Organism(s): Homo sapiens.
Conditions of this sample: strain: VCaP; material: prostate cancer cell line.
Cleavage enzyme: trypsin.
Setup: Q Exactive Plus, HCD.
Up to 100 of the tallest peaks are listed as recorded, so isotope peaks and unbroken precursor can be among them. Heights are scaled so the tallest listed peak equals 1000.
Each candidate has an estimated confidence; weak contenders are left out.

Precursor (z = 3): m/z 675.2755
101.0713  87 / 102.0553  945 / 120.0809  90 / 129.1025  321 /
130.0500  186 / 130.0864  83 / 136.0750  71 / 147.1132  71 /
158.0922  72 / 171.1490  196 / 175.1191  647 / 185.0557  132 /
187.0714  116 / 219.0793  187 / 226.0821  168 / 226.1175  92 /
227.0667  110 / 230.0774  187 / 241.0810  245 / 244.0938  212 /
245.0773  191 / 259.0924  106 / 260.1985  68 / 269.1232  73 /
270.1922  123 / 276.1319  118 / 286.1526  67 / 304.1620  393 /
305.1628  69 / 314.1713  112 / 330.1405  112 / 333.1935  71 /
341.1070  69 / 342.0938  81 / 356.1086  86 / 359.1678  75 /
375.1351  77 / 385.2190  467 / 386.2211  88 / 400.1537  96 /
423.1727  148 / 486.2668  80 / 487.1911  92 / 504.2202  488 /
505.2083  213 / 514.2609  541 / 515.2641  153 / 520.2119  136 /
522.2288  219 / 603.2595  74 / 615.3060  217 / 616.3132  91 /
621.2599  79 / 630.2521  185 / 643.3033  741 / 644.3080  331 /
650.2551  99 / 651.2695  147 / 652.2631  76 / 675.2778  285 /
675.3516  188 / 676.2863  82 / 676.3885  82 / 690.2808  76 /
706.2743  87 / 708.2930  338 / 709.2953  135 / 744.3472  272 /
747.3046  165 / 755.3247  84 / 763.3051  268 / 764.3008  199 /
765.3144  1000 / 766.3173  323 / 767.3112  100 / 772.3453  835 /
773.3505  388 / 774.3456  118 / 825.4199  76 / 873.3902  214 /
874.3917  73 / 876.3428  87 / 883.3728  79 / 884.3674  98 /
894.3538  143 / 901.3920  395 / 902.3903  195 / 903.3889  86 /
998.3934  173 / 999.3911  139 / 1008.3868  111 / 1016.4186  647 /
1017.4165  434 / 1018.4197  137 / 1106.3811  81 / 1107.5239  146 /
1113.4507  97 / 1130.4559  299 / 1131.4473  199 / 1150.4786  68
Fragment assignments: y1 +R at 175.12; y2 +E at 304.16; y3 +W(diox) at 522.23; y4 +E at 651.27; y5 +G at 708.29; y6 +G at 765.31; y7 +E at 894.35; b2 +RL at 270.19; b3 +D at 385.22; b4 +E at 514.26; b5 +E at 643.30; b6 +E at 772.35; b7 +E at 901.39; b8 +D at 1016.42; b9 +N at 1130.46; b10 2+ +E at 630.25; y1-NH3 at 158.09; y2-H2O at 286.15; y3-H2O at 504.22; y3-NH3 at 505.21; y5-H2O at 690.28; y6-H2O at 747.30; y7-H2O at 876.34; b6-NH3 at 755.32; b7-H2O at 883.37; b7-NH3 at 884.37; b8-H2O at 998.39; b11-NH3 2+ at 650.26; a4 at 486.27; a5 at 615.31; a6 at 744.35; a7 at 873.39; prec 3+ at 675.28; int EG at 187.07; int NE-H2O at 226.08; int DE-H2O at 227.07; int DN at 230.08; int EE-H2O at 241.08; int NE at 244.09; int DE at 245.08; int EE at 259.09; immonium E at 102.06; y2 isotope at 305.16; b3 isotope at 386.22; b4 isotope at 515.26; a5 isotope at 616.31; b5 isotope at 644.31; y5 isotope at 709.30; y6 isotope at 766.32; b6 isotope at 773.35; a7 isotope at 874.39; b7 isotope at 902.39; b7 2nd isotope at 903.39; b8-H2O isotope at 999.39; b8 isotope at 1017.42; b8 2nd isotope at 1018.42
Best hit: RLDEEEEDNEGGEW(diox)ER
Probability: 90%
Matched intensity: 75%
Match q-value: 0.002
From protein: Eukaryotic translation initiation factor 3 subunit C (EIF3C, Q99613)
Protein's organism: Homo sapiens
Neutral mass: 2022.805 Da
Stretches of unproven order: R1-L2